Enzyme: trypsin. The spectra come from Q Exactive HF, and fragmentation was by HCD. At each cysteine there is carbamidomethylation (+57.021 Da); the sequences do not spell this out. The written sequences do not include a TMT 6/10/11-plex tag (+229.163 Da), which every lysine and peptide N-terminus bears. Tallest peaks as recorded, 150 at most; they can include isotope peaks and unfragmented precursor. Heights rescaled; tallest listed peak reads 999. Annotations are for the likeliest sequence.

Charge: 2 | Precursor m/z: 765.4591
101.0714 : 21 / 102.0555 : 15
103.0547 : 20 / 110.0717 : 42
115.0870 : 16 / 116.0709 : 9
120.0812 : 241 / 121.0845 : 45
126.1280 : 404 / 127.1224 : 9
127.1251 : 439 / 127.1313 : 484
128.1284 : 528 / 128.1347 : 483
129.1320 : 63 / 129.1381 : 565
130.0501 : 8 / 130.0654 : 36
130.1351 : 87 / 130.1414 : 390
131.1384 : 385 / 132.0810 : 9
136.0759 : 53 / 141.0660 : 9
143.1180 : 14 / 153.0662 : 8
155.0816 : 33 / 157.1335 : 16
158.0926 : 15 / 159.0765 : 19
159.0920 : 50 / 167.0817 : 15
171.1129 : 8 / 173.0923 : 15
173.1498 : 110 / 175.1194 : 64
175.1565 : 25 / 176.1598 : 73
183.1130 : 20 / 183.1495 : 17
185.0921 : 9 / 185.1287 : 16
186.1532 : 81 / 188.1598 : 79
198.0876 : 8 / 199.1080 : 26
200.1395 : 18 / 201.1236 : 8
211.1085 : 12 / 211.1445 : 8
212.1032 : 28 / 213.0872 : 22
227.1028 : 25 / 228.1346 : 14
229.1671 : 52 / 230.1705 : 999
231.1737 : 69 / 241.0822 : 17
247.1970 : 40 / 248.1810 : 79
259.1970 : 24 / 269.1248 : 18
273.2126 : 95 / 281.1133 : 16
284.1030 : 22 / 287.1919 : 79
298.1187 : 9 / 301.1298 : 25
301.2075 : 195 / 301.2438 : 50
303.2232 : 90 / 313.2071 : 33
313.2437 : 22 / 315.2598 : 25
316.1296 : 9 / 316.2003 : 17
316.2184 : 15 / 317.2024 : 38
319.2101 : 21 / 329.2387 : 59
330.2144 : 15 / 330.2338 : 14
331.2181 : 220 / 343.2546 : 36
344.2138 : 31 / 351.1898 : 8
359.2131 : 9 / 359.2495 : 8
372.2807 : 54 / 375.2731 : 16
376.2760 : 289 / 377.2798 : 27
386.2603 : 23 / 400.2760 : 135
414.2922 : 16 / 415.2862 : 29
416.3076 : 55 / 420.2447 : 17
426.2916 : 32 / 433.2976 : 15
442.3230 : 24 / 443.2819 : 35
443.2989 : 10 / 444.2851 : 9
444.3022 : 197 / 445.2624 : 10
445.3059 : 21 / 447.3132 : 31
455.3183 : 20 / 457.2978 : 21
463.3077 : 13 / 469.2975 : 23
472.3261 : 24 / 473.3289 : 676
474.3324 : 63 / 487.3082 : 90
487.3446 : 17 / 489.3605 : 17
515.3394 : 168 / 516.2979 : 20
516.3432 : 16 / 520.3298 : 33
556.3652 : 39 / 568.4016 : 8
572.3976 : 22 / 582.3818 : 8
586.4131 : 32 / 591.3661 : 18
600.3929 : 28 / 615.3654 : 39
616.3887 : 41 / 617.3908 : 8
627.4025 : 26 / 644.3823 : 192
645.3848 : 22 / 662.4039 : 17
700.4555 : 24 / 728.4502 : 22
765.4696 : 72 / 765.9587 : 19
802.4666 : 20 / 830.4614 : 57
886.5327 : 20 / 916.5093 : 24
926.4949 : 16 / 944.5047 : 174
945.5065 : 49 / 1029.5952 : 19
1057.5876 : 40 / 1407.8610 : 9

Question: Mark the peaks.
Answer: y1 +K at 376.2760, y2 +P at 473.3289, y3 +I at 586.4131, y4 +N at 700.4555, y5 +W at 886.5327, b1 +T at 331.2181, b2 +L at 444.3022, b3 +A at 515.3394, b4 +E at 644.3823, b5 +W at 830.4614, b6 +N at 944.5047, b7 +I at 1057.5876, y1-NH3 at 359.2495, y2-H2O at 455.3183, y3-H2O at 568.4016, b2-H2O at 426.2916, b6-H2O at 926.4949, a1 at 303.2232, a2 at 416.3076, a3 at 487.3446, a4 at 616.3887, a5 at 802.4666, a6 at 916.5093, a7 at 1029.5952, imm. E at 102.0555, imm. W at 159.0920, intact tag at 230.1705, reporter at 126.1280, reporter at 127.1224, reporter at 127.1251, reporter at 127.1313, reporter at 128.1284, reporter at 128.1347, reporter at 129.1320, reporter at 129.1381, reporter at 130.1351, reporter at 130.1414, reporter at 131.1384, intact tag M+1 at 231.1737, y1 M+1 at 377.2798, b2 M+1 at 445.3059, y2 M+1 at 474.3324, b3 M+1 at 516.3432, a4 M+1 at 617.3908, b4 M+1 at 645.3848, b6 M+1 at 945.5065

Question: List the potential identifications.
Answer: TLAEWNIPK
Certainty: 99%

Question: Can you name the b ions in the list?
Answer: b1, b2, b3, b4, b5, b6 and b7.

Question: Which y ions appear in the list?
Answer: y1, y2, y3, y4 and y5.

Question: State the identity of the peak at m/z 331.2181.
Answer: The signal at m/z 331.2181 corresponds to b1, namely the first residue (T), charge 1+.

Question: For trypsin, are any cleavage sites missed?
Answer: No, none.